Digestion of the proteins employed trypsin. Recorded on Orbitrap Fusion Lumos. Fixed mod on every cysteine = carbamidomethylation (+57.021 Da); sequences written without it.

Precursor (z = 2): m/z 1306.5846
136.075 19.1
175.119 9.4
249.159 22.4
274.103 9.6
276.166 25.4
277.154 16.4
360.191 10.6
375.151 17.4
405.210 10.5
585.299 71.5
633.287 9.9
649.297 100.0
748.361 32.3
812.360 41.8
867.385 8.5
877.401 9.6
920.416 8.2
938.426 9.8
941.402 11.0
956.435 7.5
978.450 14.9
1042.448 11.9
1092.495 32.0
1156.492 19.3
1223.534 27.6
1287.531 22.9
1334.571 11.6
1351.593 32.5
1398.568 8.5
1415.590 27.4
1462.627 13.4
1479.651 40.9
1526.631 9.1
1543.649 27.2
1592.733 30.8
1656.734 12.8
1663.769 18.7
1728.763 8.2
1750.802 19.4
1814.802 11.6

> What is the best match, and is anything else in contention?
#1 YLTTGDFSALQQMNTEYPM(+15.99)ETR	high, 99%

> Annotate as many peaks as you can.
y5: 649.297
y5-CH4SO: 585.299
y6: 812.360
y12-CH4SO: 1479.651
y11-CH4SO: 1351.593
y6-CH4SO: 748.361
y9-CH4SO: 1092.495
y13-CH4SO: 1592.733
y10-CH4SO: 1223.534
y11: 1415.590
y12: 1543.649
y2: 276.166
y10: 1287.531
a2: 249.159
y15-CH4SO: 1750.802
y9: 1156.492
immonium Y: 136.075
y14-CH4SO: 1663.769
internal TTGD: 375.151
b2: 277.154
y8-CH4SO: 978.450
y13: 1656.734
y8: 1042.448
y15: 1814.802
y7: 941.402
b3-H2O: 360.191
y3: 405.210
b6-H2O: 633.287
b9-H2O: 938.426
internal TGD: 274.103
y7-CH4SO: 877.401
y1: 175.119
y12-NH3: 1526.631
y11-NH3: 1398.568
b8-H2O: 867.385
b9: 956.435

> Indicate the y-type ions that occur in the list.
y1, y2, y3, y5, y6, y7, y8, y9, y10, y11, y12, y13 and y15.

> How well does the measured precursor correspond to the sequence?
That is an error of -0.9 ppm, since the calculated m/z is 1306.5858.

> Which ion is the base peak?
You are looking at y5 at m/z 649.297, which corresponds to the last 5 residues (PMETR), charge 1+.

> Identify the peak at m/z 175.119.
m/z 175.119 is y1: the last residue (R), charge 1+.